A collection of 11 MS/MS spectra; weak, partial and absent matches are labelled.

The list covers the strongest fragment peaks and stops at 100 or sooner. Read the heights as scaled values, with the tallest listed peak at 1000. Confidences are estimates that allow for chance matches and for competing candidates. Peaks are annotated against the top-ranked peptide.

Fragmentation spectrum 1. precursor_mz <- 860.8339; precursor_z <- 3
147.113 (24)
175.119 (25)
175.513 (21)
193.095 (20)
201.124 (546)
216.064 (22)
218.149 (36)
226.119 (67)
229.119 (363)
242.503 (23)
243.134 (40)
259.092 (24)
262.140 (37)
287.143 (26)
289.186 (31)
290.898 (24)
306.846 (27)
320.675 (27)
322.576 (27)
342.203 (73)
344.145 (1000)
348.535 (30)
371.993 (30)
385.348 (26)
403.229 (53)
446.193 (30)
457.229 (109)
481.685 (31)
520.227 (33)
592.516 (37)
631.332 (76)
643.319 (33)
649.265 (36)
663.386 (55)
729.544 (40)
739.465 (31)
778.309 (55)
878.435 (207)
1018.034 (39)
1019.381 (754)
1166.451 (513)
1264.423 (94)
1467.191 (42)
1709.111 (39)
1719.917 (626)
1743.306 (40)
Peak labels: y1 at 175.119, y4(2+) at 262.140, b3 at 342.203, b4 at 457.229
Peptide call: IVEDAIRQGVLKTPIPILTYQGR
Conf.: 60%
Measured neutral mass: 2579.480 Da

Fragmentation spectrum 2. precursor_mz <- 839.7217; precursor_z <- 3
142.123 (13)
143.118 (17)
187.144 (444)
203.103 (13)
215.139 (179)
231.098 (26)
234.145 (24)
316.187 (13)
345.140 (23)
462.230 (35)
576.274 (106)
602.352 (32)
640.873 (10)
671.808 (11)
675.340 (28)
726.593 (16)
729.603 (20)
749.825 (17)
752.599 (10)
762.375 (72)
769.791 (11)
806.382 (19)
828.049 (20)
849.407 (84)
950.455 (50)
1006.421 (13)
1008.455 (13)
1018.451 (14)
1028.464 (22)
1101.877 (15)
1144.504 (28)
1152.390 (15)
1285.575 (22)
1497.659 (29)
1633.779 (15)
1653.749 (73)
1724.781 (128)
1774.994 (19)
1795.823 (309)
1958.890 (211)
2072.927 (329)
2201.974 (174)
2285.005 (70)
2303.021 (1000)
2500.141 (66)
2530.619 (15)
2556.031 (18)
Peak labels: y2 at 234.145, y5 at 462.230, y6 at 576.274, y7 at 675.340, y8 at 762.375, y9 at 849.407, y10 at 950.455, y13 at 1285.575, y15 at 1497.659, y16 at 1653.749, y17 at 1724.781, y18 at 1795.823, y19 at 1958.890, y20 at 2072.927, y21 at 2201.974, y22 at 2303.021, b2 at 215.139, b3 at 316.187, b19(2+) at 1028.464, y22-H2O at 2285.005, a2 at 187.144, internal TE-CO at 203.103, internal TE at 231.098, internal TEN at 345.140
Peptide call: TLTENYAARPDGDYTSSVNGGNSK
Conf.: 99%
Precursor mass error: +0.7 ppm
Intensity explained: 89%
Bond coverage: 16 of 23
Measured neutral mass: 2516.143 Da
Stretches of unproven order: T1-L2, P10-D11, G12-Y14, G20-N22, S23-K24

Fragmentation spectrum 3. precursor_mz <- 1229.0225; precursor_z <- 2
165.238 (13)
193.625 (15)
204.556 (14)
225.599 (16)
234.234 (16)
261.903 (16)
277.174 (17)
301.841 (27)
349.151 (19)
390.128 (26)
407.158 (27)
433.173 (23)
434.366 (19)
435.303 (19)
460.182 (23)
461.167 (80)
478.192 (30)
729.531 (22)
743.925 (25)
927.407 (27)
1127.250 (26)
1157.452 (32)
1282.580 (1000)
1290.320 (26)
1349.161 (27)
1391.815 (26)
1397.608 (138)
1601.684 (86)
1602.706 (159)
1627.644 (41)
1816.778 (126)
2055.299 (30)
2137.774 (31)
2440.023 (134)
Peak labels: y12 at 1282.580, y13 at 1397.608, y15 at 1601.684, y18 at 1816.778, b3 at 407.158, b4 at 478.192, b3-NH3 at 390.128, b4-H2O at 460.182, b4-NH3 at 461.167, b11-H2O at 1157.452, internal QGY at 349.151
Peptide call: QYDAYGSAGFDPGTSSSGQGYWR
Conf.: 90%
Precursor mass error: -0.0 ppm
Intensity explained: 67%
Bond coverage: 6 of 22
Measured neutral mass: 2456.030 Da
Stretches of unproven order: Q1-D3, G6-A8, G9-F10, P12-R23

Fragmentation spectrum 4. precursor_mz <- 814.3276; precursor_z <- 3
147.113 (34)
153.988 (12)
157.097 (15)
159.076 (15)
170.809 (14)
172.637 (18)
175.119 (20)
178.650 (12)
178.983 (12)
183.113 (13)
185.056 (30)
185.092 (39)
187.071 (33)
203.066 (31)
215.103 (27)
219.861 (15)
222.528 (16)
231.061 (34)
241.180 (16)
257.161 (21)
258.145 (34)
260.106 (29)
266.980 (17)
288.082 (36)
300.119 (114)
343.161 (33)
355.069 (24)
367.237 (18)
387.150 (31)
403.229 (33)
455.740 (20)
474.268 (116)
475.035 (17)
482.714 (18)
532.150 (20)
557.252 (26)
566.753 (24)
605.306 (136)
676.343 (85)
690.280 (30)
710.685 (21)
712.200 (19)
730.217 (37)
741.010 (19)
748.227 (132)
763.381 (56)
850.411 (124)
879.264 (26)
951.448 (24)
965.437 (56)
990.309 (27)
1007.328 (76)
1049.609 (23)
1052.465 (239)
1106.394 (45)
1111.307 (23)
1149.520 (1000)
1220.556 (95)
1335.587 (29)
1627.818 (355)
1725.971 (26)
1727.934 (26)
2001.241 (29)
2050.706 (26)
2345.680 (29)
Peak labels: y1 at 147.113, y3 at 403.229, y4 at 474.268, y5 at 605.306, y6 at 676.343, y7 at 763.381, y8 at 850.411, y9 at 965.437, y10 at 1052.465, y11 at 1149.520, y12 at 1220.556, y13 at 1335.587, b2 at 231.061, b3 at 288.082, b5 at 532.150, b7 at 748.227, b8 at 879.264, b9 at 1007.328, b10 at 1106.394, y2-H2O at 257.161, y2-NH3 at 258.145, y11-NH3(2+) at 566.753, b7-H2O at 730.217, b9-NH3 at 990.309, a2 at 203.066, internal PS-CO at 157.097, internal SA at 159.076, internal PS at 185.092, internal GE at 187.071, internal VD at 215.103, internal MQ at 260.106, internal PSD at 300.119, internal QVD at 343.161, internal PSDS at 387.150
Peptide call: DDGEDSEMQVDAPSDSSAMAQQK
Conf.: 99%
Precursor mass error: -1.3 ppm
Intensity explained: 75%
Bond coverage: 18 of 22
Measured neutral mass: 2439.961 Da
Stretches of unproven order: E4-D5, S6-E7

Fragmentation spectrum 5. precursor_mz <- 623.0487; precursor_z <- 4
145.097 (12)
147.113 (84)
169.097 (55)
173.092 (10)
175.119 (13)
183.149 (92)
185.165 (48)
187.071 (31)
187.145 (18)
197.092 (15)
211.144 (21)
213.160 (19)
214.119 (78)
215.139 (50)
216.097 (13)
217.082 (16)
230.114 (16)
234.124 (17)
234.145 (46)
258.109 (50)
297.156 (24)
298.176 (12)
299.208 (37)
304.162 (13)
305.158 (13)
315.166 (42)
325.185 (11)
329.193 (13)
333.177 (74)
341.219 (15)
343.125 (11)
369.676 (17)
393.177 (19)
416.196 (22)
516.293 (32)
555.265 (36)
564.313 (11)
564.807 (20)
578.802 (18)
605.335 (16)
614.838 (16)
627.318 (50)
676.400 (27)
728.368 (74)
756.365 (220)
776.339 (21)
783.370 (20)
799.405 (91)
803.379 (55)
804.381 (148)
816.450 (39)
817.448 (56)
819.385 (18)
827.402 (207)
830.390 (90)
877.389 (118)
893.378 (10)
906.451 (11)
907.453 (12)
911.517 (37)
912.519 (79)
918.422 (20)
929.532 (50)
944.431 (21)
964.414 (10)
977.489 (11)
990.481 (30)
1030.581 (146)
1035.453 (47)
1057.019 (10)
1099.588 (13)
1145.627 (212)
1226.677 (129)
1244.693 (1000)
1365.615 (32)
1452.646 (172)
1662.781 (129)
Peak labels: y1 at 147.113, y2 at 234.145, y6 at 676.400, y8 at 906.451, y9 at 977.489, y13 at 1365.615, y14 at 1452.646, y15(2+) at 783.370, y16 at 1662.781, b2 at 173.092, b3 at 329.193, b6 at 627.318, b7 at 756.365, b8 at 827.402, b6-H2O(2+) at 305.158, a2 at 145.097, a7 at 728.368, a8 at 799.405, internal PLS at 298.176, y8 13C at 907.453
Peptide call: TARPNSEAPLSGSEDADDSNKLSK
Conf.: 99%
Precursor mass error: -0.8 ppm
Intensity explained: 27%
Bond coverage: 13 of 23
Measured neutral mass: 2488.166 Da
Stretches of unproven order: T1-A2, P4-S6, G12-D15, S19-L22

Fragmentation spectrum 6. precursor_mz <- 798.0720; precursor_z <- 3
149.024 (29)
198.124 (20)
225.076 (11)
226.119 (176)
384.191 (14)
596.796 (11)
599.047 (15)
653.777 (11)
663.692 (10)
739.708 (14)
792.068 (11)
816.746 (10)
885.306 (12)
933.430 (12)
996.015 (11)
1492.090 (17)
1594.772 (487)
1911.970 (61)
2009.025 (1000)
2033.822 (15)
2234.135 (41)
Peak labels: y18 at 1911.970, y19 at 2009.025, y21 at 2234.135, b4 at 384.191, y19-H2O(2+) at 996.015, precursor-H2O(3+) at 792.068, internal PQ-CO at 198.124, internal PQ at 226.119
Peptide call: GTPQPPASETPSKDVTPEAVQQK
Conf.: 60%
Measured neutral mass: 2391.194 Da

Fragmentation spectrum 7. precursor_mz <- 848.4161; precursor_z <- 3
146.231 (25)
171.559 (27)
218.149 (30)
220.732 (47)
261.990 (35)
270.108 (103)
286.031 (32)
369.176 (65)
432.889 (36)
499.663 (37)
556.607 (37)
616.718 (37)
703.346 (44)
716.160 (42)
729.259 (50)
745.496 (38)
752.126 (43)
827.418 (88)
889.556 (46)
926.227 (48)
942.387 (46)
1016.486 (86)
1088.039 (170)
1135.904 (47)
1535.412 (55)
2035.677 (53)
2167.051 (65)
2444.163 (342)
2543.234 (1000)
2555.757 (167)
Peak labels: y2 at 218.149, y10 at 1016.486, y21(2+) at 1088.039, y24 at 2444.163, b4 at 369.176, precursor at 2543.234, internal PGD at 270.108
Peptide call: VPGDPVM[Oxidation]IPFGEGSKPSEPSATEAK
Conf.: 60%
Measured neutral mass: 2542.226 Da

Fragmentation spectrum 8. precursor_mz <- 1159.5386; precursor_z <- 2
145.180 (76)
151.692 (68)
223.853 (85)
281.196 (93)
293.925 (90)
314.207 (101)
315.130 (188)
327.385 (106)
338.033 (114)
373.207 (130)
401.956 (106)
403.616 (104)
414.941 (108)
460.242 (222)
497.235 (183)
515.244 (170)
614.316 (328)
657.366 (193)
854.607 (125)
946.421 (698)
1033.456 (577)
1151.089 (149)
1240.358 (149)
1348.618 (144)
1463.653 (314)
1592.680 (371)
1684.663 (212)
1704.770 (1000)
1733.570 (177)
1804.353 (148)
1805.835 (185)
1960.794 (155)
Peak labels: y3 at 373.207, y4 at 460.242, y8 at 946.421, y9 at 1033.456, y15 at 1704.770, b4 at 315.130, b6 at 515.244, b7 at 614.316, b6-H2O at 497.235
Peptide call: AAGDTVVIENSDISPEMESPEK
Conf.: 90%
Precursor mass error: -0.2 ppm
Intensity explained: 51%
Bond coverage: 7 of 21
Measured neutral mass: 2317.063 Da
Stretches of unproven order: A1-D4, T5-V6, I8-I13, P15-E18, P20-K22

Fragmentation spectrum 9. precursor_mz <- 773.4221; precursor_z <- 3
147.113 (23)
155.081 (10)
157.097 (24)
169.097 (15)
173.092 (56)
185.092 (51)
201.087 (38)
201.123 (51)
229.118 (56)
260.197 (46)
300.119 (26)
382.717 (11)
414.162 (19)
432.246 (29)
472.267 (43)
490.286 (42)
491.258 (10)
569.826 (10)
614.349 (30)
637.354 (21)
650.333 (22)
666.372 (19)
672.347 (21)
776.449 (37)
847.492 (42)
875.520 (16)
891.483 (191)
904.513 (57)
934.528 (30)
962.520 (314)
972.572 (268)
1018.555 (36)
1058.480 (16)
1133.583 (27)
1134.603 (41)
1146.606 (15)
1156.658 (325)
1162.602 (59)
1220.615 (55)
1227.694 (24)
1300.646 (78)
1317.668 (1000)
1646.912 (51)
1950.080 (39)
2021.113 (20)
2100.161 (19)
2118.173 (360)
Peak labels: y1 at 147.113, y2 at 260.197, y7 at 776.449, y8 at 875.520, y9 at 972.572, y11 at 1156.658, y12 at 1227.694, y12(2+) at 614.349, y16 at 1646.912, y18 at 1950.080, y19 at 2021.113, y20 at 2118.173, b2 at 201.087, b6 at 672.347, b11 at 1162.602, y11-H2O(2+) at 569.826, y20-H2O at 2100.161, a2 at 173.092, a11 at 1134.603, internal PAFR at 472.267, internal PPPQA at 491.258, internal PAFRPP at 666.372
Peptide call: AEPAFRPPPQAPSPVNTSTLLK
Conf.: 99%
Precursor mass error: +0.6 ppm
Intensity explained: 41%
Bond coverage: 11 of 21
Measured neutral mass: 2317.244 Da
Stretches of unproven order: A1-E2, F5-R6, P7-Q10, P12-S13, N16-L20

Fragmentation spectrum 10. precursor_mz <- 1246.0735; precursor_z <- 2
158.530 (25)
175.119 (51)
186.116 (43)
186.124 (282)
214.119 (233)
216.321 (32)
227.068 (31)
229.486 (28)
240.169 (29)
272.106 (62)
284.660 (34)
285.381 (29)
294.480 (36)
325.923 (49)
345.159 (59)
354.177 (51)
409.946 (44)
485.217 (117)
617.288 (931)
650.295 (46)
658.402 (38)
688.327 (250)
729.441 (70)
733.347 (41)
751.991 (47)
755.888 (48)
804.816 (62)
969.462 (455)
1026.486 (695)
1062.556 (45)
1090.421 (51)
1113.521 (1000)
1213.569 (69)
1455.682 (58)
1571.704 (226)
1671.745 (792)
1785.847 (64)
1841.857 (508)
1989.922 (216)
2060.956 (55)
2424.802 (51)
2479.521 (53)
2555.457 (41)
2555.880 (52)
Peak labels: y1 at 175.119, y5 at 617.288, y6 at 688.327, y9 at 969.462, y10 at 1026.486, y11 at 1113.521, y14 at 1455.682, y16 at 1671.745, y18 at 1841.857, b2 at 214.119, b3 at 345.159, b6 at 650.295, b5-H2O at 485.217, a2 at 186.124
Peptide call: NVMSAFGLTDDQVSGPPSAPTEDR
Conf.: 90%
Precursor mass error: -0.3 ppm
Intensity explained: 76%
Bond coverage: 11 of 23
Measured neutral mass: 2490.132 Da
Stretches of unproven order: N1-V2, S4-F6, G7-L8, T9-D10, D11-V13, P16-S18, P20-D23

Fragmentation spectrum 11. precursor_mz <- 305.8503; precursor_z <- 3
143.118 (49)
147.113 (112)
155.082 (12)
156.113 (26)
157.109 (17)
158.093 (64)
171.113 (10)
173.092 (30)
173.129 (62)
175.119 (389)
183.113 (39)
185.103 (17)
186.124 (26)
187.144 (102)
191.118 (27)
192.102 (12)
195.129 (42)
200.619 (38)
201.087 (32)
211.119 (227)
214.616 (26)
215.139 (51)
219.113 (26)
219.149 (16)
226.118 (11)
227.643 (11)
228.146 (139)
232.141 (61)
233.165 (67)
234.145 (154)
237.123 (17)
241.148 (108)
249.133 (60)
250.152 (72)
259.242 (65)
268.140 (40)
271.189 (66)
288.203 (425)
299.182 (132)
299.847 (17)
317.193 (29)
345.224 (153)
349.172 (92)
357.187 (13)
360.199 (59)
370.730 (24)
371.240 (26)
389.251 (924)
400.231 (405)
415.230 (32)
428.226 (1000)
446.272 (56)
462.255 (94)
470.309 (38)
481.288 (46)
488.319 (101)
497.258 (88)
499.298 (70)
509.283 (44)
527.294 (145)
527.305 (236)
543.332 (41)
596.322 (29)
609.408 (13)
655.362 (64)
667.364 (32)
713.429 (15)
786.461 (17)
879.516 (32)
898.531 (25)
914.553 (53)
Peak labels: y1 at 175.119, y2 at 288.203, y3 at 389.251, y3(2+) at 195.129, y4 at 488.319, b2 at 228.146, b3 at 299.182, b4 at 428.226, b4(2+) at 214.616, b5 at 527.294, y1-H2O at 157.109, y1-NH3 at 158.093, y3-H2O at 371.240, y3-H2O(2+) at 186.124, y4-H2O at 470.309, b2-NH3 at 211.119, b5-H2O at 509.283, a3 at 271.189, a4 at 400.231, a5 at 499.298, precursor-H2O(3+) at 299.847, internal AE-CO at 173.092, internal TL-CO at 187.144, internal AE at 201.087, internal TL at 215.139, internal RAE at 357.187
Peptide call: ARAEVTLR
Conf.: 99%
Precursor mass error: -0.8 ppm
Intensity explained: 66%
Bond coverage: 6 of 7
Measured neutral mass: 914.529 Da
Stretches of unproven order: A1-R2

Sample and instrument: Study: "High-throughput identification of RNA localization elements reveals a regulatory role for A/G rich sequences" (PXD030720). The sample was sourced from Mus musculus. The digest was prepared with trypsin. The instrument was Q Exactive HF. Processing: isotope clusters collapsed and converted to charge 1; other peaks left as measured.